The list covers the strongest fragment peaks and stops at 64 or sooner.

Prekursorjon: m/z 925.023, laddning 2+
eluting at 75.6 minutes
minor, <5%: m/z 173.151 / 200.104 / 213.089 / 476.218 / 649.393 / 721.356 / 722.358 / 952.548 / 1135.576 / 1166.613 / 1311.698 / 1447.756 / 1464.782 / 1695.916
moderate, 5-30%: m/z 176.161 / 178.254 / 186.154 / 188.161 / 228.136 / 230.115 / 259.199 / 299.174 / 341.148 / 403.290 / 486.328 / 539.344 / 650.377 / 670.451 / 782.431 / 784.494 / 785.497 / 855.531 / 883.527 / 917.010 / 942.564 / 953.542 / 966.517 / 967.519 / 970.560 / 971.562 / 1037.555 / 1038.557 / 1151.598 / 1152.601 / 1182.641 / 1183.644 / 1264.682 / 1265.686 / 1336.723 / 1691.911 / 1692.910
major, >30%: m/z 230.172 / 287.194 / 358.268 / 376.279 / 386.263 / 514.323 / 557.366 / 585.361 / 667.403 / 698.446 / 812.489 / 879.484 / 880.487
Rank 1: [+229.1629]-GVQAINASPDQYK[+229.1629]
ID confidence: very strong
Modifications: a TMT 6/10/11-plex tag on the N-terminus and a TMT 6/10/11-plex tag on K13
Molecular formula: C76[13C]8H135N19[15N]2O25
Intensity explained: 85%
Bond coverage: 12 of 12
Taxon: Desulfitobacterium hafniense
Labelled peaks: 514.32 [b3], 585.36 [b4], 230.17 [cleaved tag], 880.49 [y5 iso1], 386.26 [b2], 879.48 [y5], 667.40 [y3], 812.49 [b6], 376.28 [y1], 358.27 [a2], 287.19 [b1], 698.45 [b5], 557.37 [a4], 539.34 [y2], 883.53 [b7], 971.56 [b8 iso1], 970.56 [b8], 1152.60 [y8 iso1], 486.33 [a3], 966.52 [y6], 650.38 [y3-NH3], 1151.60 [y8], 670.45 [a5], 341.15 [internal PDQ], 259.20 [a1], 1182.64 [b10], 1037.56 [y7], 942.56 [a8], 855.53 [a7], 953.54 [b8-NH3], 782.43 [y4], 299.17 [internal VQA], 228.14 [internal VQ], 1264.68 [y9], 784.49 [a6], 649.39 [y3-H2O], 200.10 [internal QA], 213.09 [internal PD], 952.55 [b8-H2O]

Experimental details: Species sampled: Desulfitobacterium hafniense DCB-2. enzyme=trypsin. The spectra come from Orbitrap Fusion Lumos, and fragmentation was by HCD.